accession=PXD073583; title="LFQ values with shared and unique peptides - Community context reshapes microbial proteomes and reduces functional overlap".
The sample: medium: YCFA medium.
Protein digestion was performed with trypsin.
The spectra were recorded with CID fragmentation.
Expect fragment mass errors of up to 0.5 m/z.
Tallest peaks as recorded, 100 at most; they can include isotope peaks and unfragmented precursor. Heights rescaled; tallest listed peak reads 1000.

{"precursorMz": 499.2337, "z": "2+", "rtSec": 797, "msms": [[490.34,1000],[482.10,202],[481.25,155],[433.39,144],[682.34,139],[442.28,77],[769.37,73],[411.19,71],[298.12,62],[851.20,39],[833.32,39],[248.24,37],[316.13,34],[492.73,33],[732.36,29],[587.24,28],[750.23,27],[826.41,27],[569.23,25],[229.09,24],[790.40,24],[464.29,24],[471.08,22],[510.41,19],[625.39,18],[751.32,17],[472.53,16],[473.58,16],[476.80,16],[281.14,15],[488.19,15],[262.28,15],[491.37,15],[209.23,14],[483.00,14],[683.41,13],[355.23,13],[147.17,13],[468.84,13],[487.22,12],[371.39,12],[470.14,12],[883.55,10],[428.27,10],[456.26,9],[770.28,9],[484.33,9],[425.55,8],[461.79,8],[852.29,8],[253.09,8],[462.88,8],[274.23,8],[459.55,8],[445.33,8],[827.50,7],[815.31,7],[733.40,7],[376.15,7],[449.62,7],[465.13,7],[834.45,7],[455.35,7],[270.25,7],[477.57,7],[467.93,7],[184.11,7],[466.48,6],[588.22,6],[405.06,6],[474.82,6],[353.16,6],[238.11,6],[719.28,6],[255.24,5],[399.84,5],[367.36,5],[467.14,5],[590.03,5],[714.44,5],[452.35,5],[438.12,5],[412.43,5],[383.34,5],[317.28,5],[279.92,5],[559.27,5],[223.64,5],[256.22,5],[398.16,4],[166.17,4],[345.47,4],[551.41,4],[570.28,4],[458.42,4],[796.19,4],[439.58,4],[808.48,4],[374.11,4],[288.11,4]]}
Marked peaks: b_4+ 229.09 | y_2+ 248.24 | b_5-H2O+ 298.12 | b_5+ 316.13 | y_3+ 411.19 | y_9-H2O++ 433.39 | y_9++ 442.28 | prec-H2O++ 490.34 | b_8-H2O+ 569.23 | b_8-H2O+ M+1 570.28 | b_8+ 587.24 | b_8+ M+1 588.22 | y_6+ 682.34 | y_6+ M+1 683.41 | b_9-H2O+ 732.36 | b_9-H2O+ M+1 733.40 | b_9+ 750.23 | y_7+ 769.37 | y_7+ M+1 770.28 | y_8+ 826.41 | y_8+ M+1 827.50 | b_10-H2O+ 833.32 | b_10-H2O+ M+1 834.45
Leading candidate: GGGGSGDVYTK
Confidence in the match: 99%
Runners-up: none
Modified residues: none | Precursor mass error: +1.6 ppm | Intensity explained: 64% | Bond coverage: 6 of 10 | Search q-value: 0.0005 | Species: Butyrivibrio fibrisolvens | Neutral mass: 996.453 Da